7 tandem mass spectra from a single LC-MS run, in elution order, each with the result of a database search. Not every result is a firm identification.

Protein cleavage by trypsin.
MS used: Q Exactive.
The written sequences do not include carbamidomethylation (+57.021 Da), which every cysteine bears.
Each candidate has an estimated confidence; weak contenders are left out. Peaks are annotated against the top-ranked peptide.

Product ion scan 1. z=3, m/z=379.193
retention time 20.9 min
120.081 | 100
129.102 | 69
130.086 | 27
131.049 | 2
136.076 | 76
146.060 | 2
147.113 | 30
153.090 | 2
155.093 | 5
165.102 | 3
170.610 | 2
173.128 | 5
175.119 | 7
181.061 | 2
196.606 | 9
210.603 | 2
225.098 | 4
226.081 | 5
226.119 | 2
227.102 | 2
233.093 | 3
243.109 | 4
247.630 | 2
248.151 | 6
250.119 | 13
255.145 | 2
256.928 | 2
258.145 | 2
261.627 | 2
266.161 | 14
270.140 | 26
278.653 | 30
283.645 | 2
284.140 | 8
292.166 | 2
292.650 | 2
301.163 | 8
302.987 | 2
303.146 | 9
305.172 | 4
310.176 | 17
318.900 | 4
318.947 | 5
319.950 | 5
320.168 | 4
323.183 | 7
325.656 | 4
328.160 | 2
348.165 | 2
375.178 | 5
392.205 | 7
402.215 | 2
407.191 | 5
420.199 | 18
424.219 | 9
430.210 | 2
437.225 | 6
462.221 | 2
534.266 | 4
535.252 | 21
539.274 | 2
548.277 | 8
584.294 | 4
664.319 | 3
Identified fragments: 120.081 -> immonium F | 129.102 -> y1-18 | 130.086 -> y1-17 | 136.076 -> immonium Y | 147.113 -> y1 | 153.090 -> b3-18^2+ | 210.603 -> b4-17^2+ | 243.109 -> int(QN) | 248.151 -> b2-18 | 266.161 -> b2 | 283.645 -> b5-18^2+ | 284.140 -> b5-17^2+ | 292.166 -> y2-18 | 292.650 -> b5^2+ | 305.172 -> b3-18 | 310.176 -> y2 | 323.183 -> b3 | 348.165 -> b6-17^2+ | 420.199 -> b4-17 | 424.219 -> y3 | 437.225 -> b4 | 534.266 -> y4-18 | 535.252 -> y4-17 | 584.294 -> b5
Rank 1: HKGNFQNYK (0.99)
Explained intensity: 68% | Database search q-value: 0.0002

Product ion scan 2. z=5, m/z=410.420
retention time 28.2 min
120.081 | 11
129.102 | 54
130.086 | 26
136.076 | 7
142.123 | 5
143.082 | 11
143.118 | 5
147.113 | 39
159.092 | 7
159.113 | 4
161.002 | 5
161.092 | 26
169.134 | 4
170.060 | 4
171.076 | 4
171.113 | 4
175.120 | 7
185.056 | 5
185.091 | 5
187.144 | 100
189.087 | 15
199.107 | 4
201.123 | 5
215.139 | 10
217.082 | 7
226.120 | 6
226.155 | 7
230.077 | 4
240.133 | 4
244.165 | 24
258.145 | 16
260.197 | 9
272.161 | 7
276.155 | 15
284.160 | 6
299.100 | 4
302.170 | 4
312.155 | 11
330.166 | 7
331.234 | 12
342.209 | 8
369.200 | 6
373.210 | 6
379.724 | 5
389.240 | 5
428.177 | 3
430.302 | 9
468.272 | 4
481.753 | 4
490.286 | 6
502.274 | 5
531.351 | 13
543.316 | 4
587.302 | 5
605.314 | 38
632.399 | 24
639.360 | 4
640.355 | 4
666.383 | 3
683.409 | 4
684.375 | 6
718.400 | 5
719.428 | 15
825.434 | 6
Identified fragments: 129.102 -> y1-18 | 130.086 -> y1-17 | 147.113 -> y1 | 159.092 -> immonium W | 171.076 -> b3-17^2+ | 226.120 -> b2-18 | 226.155 -> y2-18 | 244.165 -> y2 | 272.161 -> y5^2+ | 428.177 -> b4-17 | 502.274 -> y12^3+ | 543.316 -> y5 | 684.375 -> y11^2+
Rank 1: KDNSVHWERPQKPTTPK (0.90)
Explained intensity: 28% | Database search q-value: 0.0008

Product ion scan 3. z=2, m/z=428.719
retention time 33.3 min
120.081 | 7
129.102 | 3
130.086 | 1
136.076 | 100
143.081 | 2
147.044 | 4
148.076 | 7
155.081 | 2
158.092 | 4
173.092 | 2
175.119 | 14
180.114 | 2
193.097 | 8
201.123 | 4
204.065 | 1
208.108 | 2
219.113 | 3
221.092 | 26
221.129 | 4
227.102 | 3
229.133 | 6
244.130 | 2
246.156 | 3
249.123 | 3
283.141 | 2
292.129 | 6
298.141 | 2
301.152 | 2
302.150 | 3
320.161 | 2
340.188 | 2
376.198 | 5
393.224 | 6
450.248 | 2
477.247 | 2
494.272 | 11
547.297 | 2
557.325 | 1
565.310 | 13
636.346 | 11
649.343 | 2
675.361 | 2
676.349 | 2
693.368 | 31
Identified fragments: 120.081 -> immonium F | 136.076 -> immonium Y | 143.081 -> int(AA) | 155.081 -> int(AT-18) | 158.092 -> y1-17 | 173.092 -> int(AT) | 175.119 -> y1 | 193.097 -> a2 | 219.113 -> int(FA) | 221.092 -> b2 | 221.129 -> int(TF-28) | 229.133 -> y2-17 | 244.130 -> int(AAT) | 246.156 -> y2 | 249.123 -> int(TF) | 292.129 -> b3 | 301.152 -> int(GAAT) | 302.150 -> int(ATF-18) | 320.161 -> int(ATF) | 376.198 -> y3-17 | 393.224 -> y3 | 477.247 -> y4-17 | 494.272 -> y4 | 547.297 -> y5-18 | 565.310 -> y5 | 636.346 -> y6 | 675.361 -> y7-18 | 693.368 -> y7
Rank 1: YGAATFAR (0.99)
Explained intensity: 88% | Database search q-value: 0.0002

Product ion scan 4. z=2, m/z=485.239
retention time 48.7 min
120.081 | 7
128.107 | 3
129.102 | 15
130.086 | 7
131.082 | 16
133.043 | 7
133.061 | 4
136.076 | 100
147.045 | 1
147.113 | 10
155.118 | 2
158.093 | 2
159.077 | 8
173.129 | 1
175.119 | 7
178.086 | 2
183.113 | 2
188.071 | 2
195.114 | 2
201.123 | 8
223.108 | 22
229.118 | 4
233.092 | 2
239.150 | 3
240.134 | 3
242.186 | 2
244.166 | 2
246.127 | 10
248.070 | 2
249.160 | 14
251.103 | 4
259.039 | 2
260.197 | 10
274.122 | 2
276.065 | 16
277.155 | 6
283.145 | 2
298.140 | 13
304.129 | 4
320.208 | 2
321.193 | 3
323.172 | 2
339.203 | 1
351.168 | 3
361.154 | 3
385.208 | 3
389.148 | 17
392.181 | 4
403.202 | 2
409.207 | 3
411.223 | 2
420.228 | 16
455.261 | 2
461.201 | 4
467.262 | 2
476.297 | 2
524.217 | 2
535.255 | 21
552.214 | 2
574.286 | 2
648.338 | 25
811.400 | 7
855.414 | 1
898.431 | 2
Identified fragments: 129.102 -> y1-18 | 130.086 -> y1-17 | 131.082 -> a2 | 133.043 -> immonium C(cam) | 136.076 -> immonium Y | 147.113 -> y1 | 159.077 -> b2 | 201.123 -> int(LD-28) | 223.108 -> int(SY-28) | 229.118 -> int(LD) | 233.092 -> int(SY-18) | 242.186 -> y2-18 | 246.127 -> int(CI-28) | 248.070 -> int(DC-28) | 249.160 -> int(YL-28) | 251.103 -> int(SY) | 260.197 -> y2 | 274.122 -> int(CI) | 276.065 -> int(DC) | 277.155 -> int(YL) | 304.129 -> b3-18 | 389.148 -> int(LDC) | 392.181 -> int(YLD) | 403.202 -> y3-17 | 420.228 -> y3 | 535.255 -> y4 | 552.214 -> int(YLDC) | 648.338 -> y5 | 811.400 -> y6 | 898.431 -> y7
Rank 1: ASYLDCIK (0.99)
Explained intensity: 79% | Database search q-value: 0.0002

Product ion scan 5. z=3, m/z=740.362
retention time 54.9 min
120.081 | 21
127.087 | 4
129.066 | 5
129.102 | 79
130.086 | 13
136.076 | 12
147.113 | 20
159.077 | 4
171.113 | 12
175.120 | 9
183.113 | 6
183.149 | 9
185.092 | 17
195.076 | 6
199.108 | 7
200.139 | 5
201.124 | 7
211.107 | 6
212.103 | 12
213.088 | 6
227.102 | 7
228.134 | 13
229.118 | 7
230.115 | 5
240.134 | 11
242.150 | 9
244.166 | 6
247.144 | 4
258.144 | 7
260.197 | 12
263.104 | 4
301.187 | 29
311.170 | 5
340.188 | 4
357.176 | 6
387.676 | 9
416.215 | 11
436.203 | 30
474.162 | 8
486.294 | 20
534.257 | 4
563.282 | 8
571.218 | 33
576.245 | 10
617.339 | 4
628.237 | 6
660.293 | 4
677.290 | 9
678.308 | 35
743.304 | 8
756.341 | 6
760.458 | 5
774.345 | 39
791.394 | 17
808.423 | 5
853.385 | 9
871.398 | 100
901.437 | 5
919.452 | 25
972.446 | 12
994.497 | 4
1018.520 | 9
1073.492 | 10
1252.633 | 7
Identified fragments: 120.081 -> immonium F | 129.102 -> y1-18 | 130.086 -> y1-17 | 147.113 -> y1 | 159.077 -> int(SA) | 171.113 -> int(TP-28) | 199.108 -> int(TP) | 200.139 -> int(QV-28) | 201.124 -> int(DL-28) | 212.103 -> int(QT-18) | 228.134 -> int(QV) | 229.118 -> int(DL) | 230.115 -> int(QT) | 240.134 -> b2-18 | 242.150 -> int(LQ) | 244.166 -> y2 | 258.144 -> b2 | 263.104 -> int(FD) | 301.187 -> y3 | 357.176 -> int(DLQ) | 387.676 -> y7^2+ | 416.215 -> b4 | 436.203 -> y8^2+ | 474.162 -> int(PTCD) | 563.282 -> b5 | 571.218 -> int(PPTCD) | 576.245 -> y5 | 628.237 -> int(PPTCDG) | 660.293 -> b6-18 | 677.290 -> y6 | 678.308 -> b6 | 756.341 -> y7-18 | 774.345 -> y7 | 791.394 -> b7 | 853.385 -> y8-18 | 871.398 -> y8 | 901.437 -> b8-18 | 919.452 -> b8 | 972.446 -> y9 | 1018.520 -> b9 | 1073.492 -> y10
Rank 1: KESAFDLQVQTTPPTCDGPK (0.99)
Explained intensity: 80% | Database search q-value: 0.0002

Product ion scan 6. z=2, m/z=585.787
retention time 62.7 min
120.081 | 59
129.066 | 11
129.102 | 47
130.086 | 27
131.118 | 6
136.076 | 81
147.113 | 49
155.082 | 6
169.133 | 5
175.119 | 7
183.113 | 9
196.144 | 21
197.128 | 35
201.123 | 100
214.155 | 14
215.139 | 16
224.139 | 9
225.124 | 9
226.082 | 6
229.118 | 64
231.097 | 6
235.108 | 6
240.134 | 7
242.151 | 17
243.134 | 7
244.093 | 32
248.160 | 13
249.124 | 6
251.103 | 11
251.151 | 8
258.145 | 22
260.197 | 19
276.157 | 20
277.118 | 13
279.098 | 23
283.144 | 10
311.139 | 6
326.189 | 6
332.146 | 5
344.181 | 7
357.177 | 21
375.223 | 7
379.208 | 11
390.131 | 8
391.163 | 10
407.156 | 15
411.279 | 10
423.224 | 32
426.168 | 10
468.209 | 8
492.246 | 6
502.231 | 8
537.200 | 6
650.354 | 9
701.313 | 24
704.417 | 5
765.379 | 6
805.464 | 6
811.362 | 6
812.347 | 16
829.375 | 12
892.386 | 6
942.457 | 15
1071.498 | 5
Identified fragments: 120.081 -> immonium F | 129.102 -> y1-18 | 130.086 -> y1-17 | 136.076 -> immonium Y | 147.113 -> y1 | 201.123 -> a2 | 214.155 -> int(IQ-28) | 215.139 -> int(EI-28) | 225.124 -> int(EI-18) | 229.118 -> b2 | 242.151 -> int(IQ) | 243.134 -> int(EI) | 244.093 -> int(QD) | 249.124 -> int(FE-28) | 251.103 -> int(DY-28) | 258.145 -> y2-18 | 276.157 -> y2 | 277.118 -> int(FE) | 279.098 -> int(DY) | 283.144 -> int(YF-28) | 311.139 -> int(YF) | 357.177 -> int(IQD) | 407.156 -> int(QDY) | 423.224 -> y3 | 426.168 -> int(DYF) | 701.313 -> y5 | 811.362 -> y6-18 | 812.347 -> y6-17 | 829.375 -> y6 | 942.457 -> y7 | 1071.498 -> y8
Rank 1: VEIQDYFEK (0.99)
Explained intensity: 73% | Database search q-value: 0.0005

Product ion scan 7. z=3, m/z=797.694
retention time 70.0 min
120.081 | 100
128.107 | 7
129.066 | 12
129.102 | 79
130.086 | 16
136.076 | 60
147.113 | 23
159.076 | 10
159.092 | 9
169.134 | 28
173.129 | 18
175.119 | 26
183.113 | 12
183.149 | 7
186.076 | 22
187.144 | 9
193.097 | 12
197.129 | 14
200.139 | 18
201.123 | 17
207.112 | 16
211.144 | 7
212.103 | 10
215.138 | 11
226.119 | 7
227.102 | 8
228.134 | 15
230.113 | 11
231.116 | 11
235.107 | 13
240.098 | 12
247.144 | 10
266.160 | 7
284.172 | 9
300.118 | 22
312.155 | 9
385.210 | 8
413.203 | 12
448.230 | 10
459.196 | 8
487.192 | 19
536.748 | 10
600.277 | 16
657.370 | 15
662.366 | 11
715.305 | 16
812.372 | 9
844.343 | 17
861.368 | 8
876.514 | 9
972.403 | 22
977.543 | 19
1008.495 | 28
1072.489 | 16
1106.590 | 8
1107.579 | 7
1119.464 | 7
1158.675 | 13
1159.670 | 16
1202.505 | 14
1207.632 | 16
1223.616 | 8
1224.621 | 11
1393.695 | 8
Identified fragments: 120.081 -> immonium F | 129.102 -> y1-18 | 130.086 -> y1-17 | 147.113 -> y1 | 266.160 -> y2-18 | 284.172 -> y2 | 312.155 -> int(PVD) | 459.196 -> a4 | 487.192 -> b4 | 536.748 -> y9^2+ | 600.277 -> b5 | 715.305 -> b6 | 812.372 -> y7-64 | 844.343 -> b7 | 972.403 -> b8 | 1008.495 -> y9-64 | 1072.489 -> y9 | 1119.464 -> b9 | 1202.505 -> b10-18
Rank 1: DSFHLDEQFTVPVDM(ox)MQAHK (0.50); alternatively DSFHLDEQFTVPVDMM(ox)QAHK (0.40)
Too few site-determining ions to place the modification firmly.